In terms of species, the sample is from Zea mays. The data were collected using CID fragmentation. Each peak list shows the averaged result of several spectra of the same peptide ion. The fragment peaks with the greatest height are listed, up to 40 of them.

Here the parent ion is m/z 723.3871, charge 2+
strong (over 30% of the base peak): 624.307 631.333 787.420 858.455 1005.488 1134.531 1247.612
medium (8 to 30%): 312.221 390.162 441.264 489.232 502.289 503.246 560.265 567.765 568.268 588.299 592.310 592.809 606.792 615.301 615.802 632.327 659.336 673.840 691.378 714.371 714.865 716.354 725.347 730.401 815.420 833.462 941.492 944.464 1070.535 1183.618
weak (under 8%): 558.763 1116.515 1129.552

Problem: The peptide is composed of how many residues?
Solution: Length: 14 residues.

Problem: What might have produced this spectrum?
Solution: VVLEM[Oxidation]AGVENALGK
Certainty: 0.99

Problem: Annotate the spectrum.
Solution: 787.42 [y8] | 624.31 [y12++] | 858.46 [y9] | 1005.49 [y10] | 631.33 [y6] | 1134.53 [y11] | 1247.61 [y12] | 659.34 [b6] | 691.38 [parent-CH4SO++] | 730.40 [y7] | 503.25 [y10++] | 632.33 [y6 isotope] | 568.27 [y11++ isotope] | 441.26 [b4] | 588.30 [b5] | 714.87 [parent-NH3++] | 567.77 [y11++] | 312.22 [b3] | 673.84 [y13++] | 390.16 [int(LEM[Oxidation])] | 716.35 [b7] | 815.42 [b8] | 592.81 [y12-CH4SO++ isotope] | 502.29 [y5] | 714.37 [parent-H2O++] | 941.49 [y10-CH4SO] | 592.31 [y12-CH4SO++] | 615.80 [y12-NH3++] | 1183.62 [y12-CH4SO] | 1070.54 [y11-CH4SO] | 944.46 [b9] | 615.30 [y12-H2O++] | 489.23 [int(VLEM[Oxidation])] | 1116.52 [y11-H2O] | 1129.55 [b11] | 558.76 [y11-H2O++]

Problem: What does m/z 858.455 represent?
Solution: Assignment for m/z 858.455: y9, i.e. the last 9 residues (AGVENALGK), charge 1+.

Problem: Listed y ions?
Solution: y5, y6, y7, y8, y9, y10, y11, y12 and y13.